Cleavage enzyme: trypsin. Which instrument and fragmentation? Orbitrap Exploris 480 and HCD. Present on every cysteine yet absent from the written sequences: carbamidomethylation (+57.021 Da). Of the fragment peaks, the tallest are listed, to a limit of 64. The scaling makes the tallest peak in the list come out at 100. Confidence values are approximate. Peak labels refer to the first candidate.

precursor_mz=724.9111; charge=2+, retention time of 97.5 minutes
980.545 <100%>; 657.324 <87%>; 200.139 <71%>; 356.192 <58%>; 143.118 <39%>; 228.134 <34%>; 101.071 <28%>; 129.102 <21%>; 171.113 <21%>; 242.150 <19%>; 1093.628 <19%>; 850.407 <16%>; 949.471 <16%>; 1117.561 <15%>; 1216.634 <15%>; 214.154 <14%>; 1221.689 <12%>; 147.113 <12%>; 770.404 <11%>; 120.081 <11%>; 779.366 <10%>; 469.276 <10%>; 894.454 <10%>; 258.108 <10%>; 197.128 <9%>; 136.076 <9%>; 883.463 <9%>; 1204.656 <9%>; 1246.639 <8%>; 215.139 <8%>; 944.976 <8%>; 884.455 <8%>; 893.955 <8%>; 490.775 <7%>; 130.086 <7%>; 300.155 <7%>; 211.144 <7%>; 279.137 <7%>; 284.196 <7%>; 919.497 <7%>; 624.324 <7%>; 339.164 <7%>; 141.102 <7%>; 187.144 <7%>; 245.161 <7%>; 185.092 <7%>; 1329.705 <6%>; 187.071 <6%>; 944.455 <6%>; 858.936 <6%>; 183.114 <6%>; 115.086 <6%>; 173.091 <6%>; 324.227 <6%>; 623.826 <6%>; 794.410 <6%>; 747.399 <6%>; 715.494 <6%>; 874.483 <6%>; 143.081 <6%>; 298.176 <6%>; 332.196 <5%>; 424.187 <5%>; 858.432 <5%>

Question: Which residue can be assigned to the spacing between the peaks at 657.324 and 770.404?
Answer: The spacing of 113.080 matches leucine or isoleucine (L/I), whose residue mass is 113.084.

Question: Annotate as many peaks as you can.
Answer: 147.113 y1 +K; 657.324 y5; 770.404 y6 +I; 980.545 y8 +PL; 490.775 y8++; 1093.628 y9 +L; 1221.689 y10 +Q; 228.134 b2 +NI; 356.192 b3 +Q; 469.276 b4 +L; 129.102 y1-H2O; 130.086 y1-NH3; 1204.656 y10-NH3; 339.164 b3-NH3; 200.139 a2; 211.144 internal-LP; 214.154 internal-IQ-CO; 242.150 internal-IQ; 324.227 internal-LPL; 424.187 internal-PYY; 101.071 imm. Q; 136.076 imm. Y

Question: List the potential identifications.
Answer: {"NIQLPLIPYYSK": "confident, 99%"}